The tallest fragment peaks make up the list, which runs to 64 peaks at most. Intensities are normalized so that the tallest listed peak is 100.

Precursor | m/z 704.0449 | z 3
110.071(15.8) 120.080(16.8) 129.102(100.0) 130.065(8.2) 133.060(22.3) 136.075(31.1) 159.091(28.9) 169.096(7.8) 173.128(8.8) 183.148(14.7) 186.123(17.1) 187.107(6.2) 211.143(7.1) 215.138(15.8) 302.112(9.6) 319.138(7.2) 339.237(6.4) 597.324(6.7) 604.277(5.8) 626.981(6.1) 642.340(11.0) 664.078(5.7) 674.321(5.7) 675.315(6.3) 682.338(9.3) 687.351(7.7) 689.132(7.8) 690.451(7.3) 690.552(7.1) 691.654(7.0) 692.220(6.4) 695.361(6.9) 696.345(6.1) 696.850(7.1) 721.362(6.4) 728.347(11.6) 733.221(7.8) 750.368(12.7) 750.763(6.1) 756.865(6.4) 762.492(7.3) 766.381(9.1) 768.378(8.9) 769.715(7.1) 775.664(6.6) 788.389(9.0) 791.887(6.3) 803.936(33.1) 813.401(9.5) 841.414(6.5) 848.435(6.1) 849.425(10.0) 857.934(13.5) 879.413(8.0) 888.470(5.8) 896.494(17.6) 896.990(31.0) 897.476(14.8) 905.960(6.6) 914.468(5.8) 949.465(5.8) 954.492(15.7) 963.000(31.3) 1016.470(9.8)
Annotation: 110.071 is H immonium, 120.080 is F immonium, 133.060 is y1, 159.091 is W immonium, 169.096 is b2-NH3, 186.123 is b2, 302.112 is y2-NH3, 319.138 is y2, 339.237 is internal KPI, 642.340 is y16³⁺, 849.425 is y14-NH3²⁺, 857.934 is y14²⁺, 879.413 is y7, 896.494 is b16²⁺, 896.990 is b16²⁺ M+1, 905.960 is y15-NH3²⁺, 914.468 is y15²⁺, 954.492 is y16-NH3²⁺, 963.000 is y16²⁺, 1016.470 is y8
Assignment: GKPIKLTQVEHRAGFEWN [90%]
Mods: none; Molecular formula: C96H148N28O26; Mass error: +0.4 ppm; Matched intensity: 37%; Backbone bonds with an ion: 7 of 17; Source protein: Pigment epithelium-derived factor (SERPINF1, P36955); Organism: Homo sapiens

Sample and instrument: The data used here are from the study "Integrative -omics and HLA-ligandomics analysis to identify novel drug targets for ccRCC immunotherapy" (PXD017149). Species of origin: Homo sapiens. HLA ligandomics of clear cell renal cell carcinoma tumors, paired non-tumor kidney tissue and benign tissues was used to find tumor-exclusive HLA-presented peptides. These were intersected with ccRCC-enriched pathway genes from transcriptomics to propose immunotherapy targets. Sample details: material: tumor tissue; clinical group: clear cell renal cell carcinoma; extract: HLA class II peptides (Tü39 and L243 immunoprecipitation). Data were acquired on peptides that had not been treated with a protease. Acquisition: HCD on LTQ Orbitrap.